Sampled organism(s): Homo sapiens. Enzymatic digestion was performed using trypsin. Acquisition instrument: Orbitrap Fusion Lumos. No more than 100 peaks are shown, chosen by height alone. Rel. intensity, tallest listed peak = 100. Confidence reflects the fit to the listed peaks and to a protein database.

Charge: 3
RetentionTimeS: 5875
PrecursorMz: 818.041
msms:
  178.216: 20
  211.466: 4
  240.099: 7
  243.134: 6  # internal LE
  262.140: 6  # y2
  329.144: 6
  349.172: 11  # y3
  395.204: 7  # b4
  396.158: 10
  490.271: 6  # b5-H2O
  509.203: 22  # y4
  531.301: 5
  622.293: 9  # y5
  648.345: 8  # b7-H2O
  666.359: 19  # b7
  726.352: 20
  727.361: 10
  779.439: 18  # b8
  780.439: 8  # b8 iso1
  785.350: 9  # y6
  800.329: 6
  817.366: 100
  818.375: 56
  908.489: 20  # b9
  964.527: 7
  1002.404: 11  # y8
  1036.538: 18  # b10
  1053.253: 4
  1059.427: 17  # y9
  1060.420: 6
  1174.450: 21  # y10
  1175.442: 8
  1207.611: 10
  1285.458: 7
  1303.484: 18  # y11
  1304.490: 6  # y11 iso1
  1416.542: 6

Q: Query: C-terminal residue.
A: Lysine, i.e. K.

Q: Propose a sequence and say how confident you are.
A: GLHSLSALEQLEDGGC[Carbamidomethyl]YLC[Carbamidomethyl]SDK
Conf.: near certain

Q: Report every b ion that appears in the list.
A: b4, b7, b8, b9 and b10.

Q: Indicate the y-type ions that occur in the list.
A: y2, y3, y4, y5, y6, y8, y9, y10 and y11.

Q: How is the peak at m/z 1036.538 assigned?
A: m/z: 1036.538 | Ion: b10 | Description: the first 10 residues (GLHSLSALEQ), charge 1+

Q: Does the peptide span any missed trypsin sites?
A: None.